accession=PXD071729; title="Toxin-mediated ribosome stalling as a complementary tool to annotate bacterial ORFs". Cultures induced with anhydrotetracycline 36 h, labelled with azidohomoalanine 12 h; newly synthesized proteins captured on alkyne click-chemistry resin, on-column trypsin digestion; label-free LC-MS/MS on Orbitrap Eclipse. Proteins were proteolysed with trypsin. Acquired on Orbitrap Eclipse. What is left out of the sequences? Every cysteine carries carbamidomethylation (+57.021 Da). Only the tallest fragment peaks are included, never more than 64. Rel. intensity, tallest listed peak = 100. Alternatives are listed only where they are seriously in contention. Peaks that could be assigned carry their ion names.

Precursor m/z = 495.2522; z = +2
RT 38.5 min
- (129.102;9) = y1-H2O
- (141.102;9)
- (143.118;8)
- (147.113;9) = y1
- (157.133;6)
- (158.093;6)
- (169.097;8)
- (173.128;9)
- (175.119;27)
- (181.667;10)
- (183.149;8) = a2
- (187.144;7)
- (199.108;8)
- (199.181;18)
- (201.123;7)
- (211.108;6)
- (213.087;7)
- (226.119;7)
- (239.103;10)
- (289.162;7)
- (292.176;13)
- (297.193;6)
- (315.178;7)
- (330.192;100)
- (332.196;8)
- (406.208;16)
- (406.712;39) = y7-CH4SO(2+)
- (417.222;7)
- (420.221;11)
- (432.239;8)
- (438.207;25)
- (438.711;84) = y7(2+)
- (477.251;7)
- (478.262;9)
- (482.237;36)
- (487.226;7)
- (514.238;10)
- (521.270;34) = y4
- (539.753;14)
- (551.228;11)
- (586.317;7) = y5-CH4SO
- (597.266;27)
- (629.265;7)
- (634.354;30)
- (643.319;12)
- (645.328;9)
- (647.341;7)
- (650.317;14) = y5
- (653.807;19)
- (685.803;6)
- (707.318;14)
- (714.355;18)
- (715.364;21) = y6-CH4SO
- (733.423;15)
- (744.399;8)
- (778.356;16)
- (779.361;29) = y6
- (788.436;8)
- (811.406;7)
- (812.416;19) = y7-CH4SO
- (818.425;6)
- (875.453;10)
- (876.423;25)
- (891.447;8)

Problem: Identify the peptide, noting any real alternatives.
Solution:
1. IPEEM[+15.9949]NLK | 99%